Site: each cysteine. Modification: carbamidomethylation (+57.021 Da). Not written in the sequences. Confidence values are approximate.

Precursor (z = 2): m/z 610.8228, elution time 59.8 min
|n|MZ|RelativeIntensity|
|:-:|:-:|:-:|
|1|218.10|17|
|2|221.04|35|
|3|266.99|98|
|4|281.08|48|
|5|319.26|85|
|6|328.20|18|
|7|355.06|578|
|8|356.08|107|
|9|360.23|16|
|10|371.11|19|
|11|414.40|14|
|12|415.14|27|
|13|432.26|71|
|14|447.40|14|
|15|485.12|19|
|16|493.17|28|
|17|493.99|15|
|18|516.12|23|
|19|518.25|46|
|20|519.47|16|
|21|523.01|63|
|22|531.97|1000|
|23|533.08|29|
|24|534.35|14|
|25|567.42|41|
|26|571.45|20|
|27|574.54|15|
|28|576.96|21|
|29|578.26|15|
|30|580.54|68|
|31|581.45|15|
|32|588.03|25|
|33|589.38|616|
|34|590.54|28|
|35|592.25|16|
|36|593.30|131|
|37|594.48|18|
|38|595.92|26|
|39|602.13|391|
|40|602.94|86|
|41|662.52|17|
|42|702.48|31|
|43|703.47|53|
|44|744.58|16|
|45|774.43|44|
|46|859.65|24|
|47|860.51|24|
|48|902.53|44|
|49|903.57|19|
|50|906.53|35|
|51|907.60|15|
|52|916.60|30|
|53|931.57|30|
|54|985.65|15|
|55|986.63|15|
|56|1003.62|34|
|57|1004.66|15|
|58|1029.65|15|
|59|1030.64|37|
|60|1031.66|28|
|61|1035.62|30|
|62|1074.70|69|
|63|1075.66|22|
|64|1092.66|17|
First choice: [Carbamyl]-DFGRIAAQTAK, good
Modifications: carbamylation on the N-terminus
Formula: C52H85N17O17
Calculated monoisotopic mass: 1219.6309 Da
Mass error: +0.1 ppm
Explained intensity: 54%
Bond coverage: 8 of 10
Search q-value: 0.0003
Organism: Bacillus subtilis
Observed mass: 1219.631 Da
Marked peaks:
m/z 531.97: y10 2+
m/z 589.38: y6
m/z 602.13: prec-H2O 2+
m/z 319.26: y3
m/z 1074.70: b10
m/z 703.47: b6
m/z 774.43: b7
m/z 902.53: b8
m/z 1003.62: b9
m/z 702.48: y7
m/z 590.54: y6 iso1
m/z 1075.66: b10 iso1
m/z 571.45: y6-H2O
m/z 903.57: b8 iso1
m/z 1004.66: b9 iso1

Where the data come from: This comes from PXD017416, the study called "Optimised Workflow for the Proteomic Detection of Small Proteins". The sample is from Bacillus subtilis subsp. subtilis str. 168. The sample: strain: 168 trp+; material: cells; extract: Lys-C digest; method: LTQ Orbitrap Elite, CID. The method of fragmentation was CID. Expect fragment mass errors of up to 0.5 m/z.